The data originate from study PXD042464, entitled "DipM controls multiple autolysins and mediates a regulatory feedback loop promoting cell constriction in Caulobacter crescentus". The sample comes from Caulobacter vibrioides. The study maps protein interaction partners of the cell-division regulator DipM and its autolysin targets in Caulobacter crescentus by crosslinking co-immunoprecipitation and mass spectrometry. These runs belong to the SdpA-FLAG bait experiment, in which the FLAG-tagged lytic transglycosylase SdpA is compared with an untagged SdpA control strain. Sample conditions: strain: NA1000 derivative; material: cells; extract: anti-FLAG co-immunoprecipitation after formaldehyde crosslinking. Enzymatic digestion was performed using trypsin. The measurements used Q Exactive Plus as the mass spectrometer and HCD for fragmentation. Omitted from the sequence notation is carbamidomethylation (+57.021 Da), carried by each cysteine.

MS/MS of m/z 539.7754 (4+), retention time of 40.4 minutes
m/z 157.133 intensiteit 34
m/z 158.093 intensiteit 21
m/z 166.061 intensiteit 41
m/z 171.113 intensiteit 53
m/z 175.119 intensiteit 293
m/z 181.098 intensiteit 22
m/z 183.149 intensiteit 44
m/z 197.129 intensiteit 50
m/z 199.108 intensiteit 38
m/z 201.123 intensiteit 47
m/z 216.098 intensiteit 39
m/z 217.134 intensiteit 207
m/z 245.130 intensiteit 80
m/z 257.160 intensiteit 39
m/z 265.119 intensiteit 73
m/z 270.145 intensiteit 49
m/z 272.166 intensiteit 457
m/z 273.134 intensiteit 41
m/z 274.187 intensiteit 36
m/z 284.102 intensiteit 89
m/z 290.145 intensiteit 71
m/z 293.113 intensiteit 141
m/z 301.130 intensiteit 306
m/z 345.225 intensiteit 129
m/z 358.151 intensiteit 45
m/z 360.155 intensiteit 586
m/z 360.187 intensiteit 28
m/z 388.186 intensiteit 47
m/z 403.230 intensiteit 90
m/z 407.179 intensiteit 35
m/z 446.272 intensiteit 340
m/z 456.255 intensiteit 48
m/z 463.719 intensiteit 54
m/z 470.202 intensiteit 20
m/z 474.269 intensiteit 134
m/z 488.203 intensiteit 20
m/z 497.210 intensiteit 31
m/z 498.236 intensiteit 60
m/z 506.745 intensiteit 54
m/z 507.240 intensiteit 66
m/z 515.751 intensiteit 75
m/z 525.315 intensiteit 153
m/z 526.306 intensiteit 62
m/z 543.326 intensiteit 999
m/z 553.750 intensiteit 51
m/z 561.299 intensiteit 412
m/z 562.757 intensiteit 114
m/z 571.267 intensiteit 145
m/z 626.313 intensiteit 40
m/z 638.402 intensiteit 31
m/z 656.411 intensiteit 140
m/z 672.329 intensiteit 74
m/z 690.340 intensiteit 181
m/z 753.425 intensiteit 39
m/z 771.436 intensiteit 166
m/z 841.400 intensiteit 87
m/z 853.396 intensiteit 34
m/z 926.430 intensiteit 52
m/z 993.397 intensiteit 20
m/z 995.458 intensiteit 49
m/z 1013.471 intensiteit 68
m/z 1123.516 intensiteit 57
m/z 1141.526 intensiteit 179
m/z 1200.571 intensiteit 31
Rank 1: YHGPKDDLSQPFDLPTAVR [99%]
Mods: none | Elemental formula: C97H146N26O30 | Calculated mass: 2155.0698 Da | Precursor error: +1.2 ppm | Intensity explained: 72% | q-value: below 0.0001 | From protein: M28-family zinc peptidase (CCNA_02662, A0A0H3CB63) | Neutral mass: 2155.072 Da | Order not shown by the fragments: Y1-H2, P4-D7, P11-F12
Fragment matches: y1-17 (158.093), internal AV (171.113), y1 (175.119), internal PT-18 (181.098), internal PT (199.108), internal LS (201.123), internal SQ (216.098), internal PF-28 (217.134), internal PF (245.130), y2-17 (257.160), internal PTA (270.145), y5^2 (272.166), a2 (273.134), y2 (274.187), b2 (301.130), y3 (345.225), b3 (358.151), internal PFD (360.155), b7^2 (407.179), y4 (446.272), b8^2 (463.719), b9-18^2 (498.236), b9^2 (507.240), y5-18 (525.315), y5 (543.326), b10-17^2 (562.757), b10^2 (571.267), y6-18 (638.402), y6 (656.411), y7-18 (753.425), y7 (771.436), b8 (926.430), b9-18 (995.458), b9 (1013.471), b10-18 (1123.516), b10 (1141.526)